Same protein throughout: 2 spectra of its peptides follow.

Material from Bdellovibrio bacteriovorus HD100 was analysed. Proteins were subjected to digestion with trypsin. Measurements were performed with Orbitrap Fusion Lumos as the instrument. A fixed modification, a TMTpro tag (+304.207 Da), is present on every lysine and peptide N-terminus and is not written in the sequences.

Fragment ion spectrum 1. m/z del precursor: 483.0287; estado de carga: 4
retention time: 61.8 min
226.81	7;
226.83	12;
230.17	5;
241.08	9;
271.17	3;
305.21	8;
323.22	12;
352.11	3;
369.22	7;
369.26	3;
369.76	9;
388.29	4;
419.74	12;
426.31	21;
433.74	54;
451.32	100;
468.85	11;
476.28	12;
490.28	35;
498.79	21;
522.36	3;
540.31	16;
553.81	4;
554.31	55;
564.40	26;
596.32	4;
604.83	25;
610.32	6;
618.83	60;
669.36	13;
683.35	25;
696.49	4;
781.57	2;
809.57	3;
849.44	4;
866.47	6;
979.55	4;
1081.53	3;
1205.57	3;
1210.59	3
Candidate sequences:
* RFEEIQEEIK (high, 99%)
Marked peaks: 451.32: y1, 618.83: b7(2+), 554.31: b6(2+), 433.74: b4(2+), 490.28: b5(2+), 564.40: y2, 683.35: b8(2+), 305.21: intact tag, 369.22: b3(2+), 866.47: b4, 610.32: b7-17(2+), 849.44: b4-17, 979.55: b5

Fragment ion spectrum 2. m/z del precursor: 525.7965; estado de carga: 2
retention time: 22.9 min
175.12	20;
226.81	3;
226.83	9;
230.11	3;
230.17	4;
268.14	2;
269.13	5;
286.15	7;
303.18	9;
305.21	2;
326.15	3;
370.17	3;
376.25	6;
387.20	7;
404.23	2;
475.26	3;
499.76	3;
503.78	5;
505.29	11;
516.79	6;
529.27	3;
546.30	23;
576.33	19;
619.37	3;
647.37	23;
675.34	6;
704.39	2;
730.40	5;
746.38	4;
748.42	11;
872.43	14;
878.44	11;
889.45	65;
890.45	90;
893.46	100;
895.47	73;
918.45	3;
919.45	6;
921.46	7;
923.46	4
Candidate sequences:
* AEAATQR (high, 99%)
Marked peaks: 647.37: b4, 546.30: y5, 175.12: y1, 576.33: b3, 505.29: b2, 748.42: b5, 303.18: y2, 286.15: y2-17, 387.20: y3-17, 516.79: precursor-18(2+), 675.34: y6, 376.25: b1, 730.40: b5-18, 475.26: y4, 619.37: a4, 529.27: y5-17, 305.21: intact tag, 404.23: y3

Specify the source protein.
Chaperone protein DnaK (dnaK, Q6MNF8).

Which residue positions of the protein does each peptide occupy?
RFEEIQEEIK (76-85), AEAATQR (522-528).

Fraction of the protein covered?
Covered: 17 of 637 residues = 3%.